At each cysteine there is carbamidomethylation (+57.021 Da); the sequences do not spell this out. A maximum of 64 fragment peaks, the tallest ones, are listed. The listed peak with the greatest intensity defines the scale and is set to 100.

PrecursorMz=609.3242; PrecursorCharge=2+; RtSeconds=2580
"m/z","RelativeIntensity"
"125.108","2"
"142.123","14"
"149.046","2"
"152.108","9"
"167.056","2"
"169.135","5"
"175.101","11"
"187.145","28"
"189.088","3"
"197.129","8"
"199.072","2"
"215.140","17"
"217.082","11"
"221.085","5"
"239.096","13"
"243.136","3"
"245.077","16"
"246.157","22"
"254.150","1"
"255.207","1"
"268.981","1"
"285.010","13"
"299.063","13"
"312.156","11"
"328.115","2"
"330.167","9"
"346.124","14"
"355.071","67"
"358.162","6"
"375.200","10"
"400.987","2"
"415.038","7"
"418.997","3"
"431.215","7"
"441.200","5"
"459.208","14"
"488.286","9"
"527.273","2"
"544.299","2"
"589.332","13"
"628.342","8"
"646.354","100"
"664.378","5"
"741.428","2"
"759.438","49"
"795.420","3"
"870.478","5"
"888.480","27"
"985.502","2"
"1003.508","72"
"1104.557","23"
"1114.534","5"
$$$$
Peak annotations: 246.16 -> y(2) | 375.20 -> y(3) | 488.29 -> y(4) | 589.33 -> y(5) | 646.35 -> y(6) | 759.44 -> y(7) | 888.48 -> y(8) | 1003.51 -> y(9) | 1104.56 -> y(10) | 215.14 -> b(2) | 330.17 -> b(3) | 459.21 -> b(4) | 628.34 -> y(6)-H2O | 741.43 -> y(7)-H2O | 870.48 -> y(8)-H2O | 985.50 -> y(9)-H2O | 197.13 -> b(2)-H2O | 312.16 -> b(3)-H2O | 441.20 -> b(4)-H2O | 187.15 -> a(2) | 431.22 -> a(4) | 189.09 -> int(TD-CO) | 199.07 -> int(TD-H2O) | 217.08 -> int(TD) | 243.14 -> int(EL) | 245.08 -> int(DE) | 328.12 -> int(TDE-H2O) | 346.12 -> int(TDE) | 358.16 -> int(DEL)
Best candidate: LTDELGTIEAR (prob. 99%)
Calculated mass: 1216.6299 Da | Cleavages seen: 9 of 10 | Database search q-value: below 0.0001 | Taxon: Brucella abortus | Observed mass: 1216.634 Da

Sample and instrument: Origin (species): Brucella abortus. Experimental condition: strain: 104-M; material: cells. Proteins were proteolysed with trypsin. Acquisition instrument: Q Exactive.